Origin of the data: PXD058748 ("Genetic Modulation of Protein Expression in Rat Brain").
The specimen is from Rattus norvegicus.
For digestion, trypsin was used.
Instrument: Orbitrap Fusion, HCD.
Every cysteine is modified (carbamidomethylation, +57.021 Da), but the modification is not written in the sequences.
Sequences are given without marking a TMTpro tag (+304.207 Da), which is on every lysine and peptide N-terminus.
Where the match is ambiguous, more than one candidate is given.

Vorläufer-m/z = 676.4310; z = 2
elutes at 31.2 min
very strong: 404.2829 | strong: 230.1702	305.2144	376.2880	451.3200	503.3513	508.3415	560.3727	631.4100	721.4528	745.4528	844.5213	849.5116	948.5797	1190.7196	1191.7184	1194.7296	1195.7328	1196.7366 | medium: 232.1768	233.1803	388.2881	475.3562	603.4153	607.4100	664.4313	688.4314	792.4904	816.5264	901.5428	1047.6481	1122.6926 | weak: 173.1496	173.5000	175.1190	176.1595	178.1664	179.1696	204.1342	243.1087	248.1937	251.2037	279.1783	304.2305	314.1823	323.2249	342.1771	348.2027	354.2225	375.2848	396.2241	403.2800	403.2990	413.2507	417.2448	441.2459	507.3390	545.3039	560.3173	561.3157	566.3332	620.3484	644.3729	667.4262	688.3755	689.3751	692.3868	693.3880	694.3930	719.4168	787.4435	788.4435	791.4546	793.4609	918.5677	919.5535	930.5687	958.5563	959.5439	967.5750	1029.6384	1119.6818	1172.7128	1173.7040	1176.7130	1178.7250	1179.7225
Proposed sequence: VVGAGGVGK
Conf.: 99%
Modifications: only the fixed ones
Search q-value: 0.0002
Precursor neutral mass: 1350.847 Da
Order taken from the database: none
Peaks accounted for:
mz,ion
451.3200,y1
508.3415,y2
607.4100,y3
664.4313,y4
721.4528,y5
792.4904,y6
849.5116,y7
948.5797,y8
404.2829,b1
503.3513,b2
560.3727,b3
631.4100,b4
688.4314,b5
745.4528,b6
844.5213,b7
901.5428,b8
376.2880,a1
475.3562,a2
603.4153,a4
816.5264,a7
667.4262,prec-H2O^2+
243.1087,GAGG internal
305.2144,whole tag